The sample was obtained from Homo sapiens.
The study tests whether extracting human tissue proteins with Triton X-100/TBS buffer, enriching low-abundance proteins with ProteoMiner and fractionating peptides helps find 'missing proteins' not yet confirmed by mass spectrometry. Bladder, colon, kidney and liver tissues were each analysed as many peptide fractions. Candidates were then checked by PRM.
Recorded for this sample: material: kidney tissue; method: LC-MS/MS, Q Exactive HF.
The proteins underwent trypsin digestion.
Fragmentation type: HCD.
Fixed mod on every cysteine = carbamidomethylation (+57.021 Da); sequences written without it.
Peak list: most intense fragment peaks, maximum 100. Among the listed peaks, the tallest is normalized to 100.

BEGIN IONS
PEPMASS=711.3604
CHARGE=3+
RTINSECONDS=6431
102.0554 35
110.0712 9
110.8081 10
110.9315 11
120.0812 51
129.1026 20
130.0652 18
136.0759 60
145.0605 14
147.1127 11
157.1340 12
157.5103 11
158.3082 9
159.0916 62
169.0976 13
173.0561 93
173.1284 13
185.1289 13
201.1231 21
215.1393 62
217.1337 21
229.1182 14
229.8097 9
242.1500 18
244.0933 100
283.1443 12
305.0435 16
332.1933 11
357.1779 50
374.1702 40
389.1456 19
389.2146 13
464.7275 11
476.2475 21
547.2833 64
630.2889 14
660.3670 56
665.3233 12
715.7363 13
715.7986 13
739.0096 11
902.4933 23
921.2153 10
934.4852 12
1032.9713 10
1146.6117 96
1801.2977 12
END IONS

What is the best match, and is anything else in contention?
(+43.01)-EALQSDWLPFELLASGGQK
Estimated confidence: 0.99

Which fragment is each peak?
immonium E 102.06 | immonium F 120.08 | y1-H2O 129.10 | a1 145.06 | y1 147.11 | int(AL-CO) 157.13 | immonium W 159.09 | b1 173.06 | int(AL) 185.13 | int(LQ) 242.15 | b2 244.09 | y3 332.19 | b3 357.18 | int(PFE) 374.17 | int(SDW) 389.15 | y4 389.21 | y5 476.25 | y6 547.28 | y7 660.37 | y9 902.49 | y11 1146.61

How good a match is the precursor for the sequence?
The calculated m/z is 711.3601, so the error is +0.4 ppm.

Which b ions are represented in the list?
b1, b2 and b3.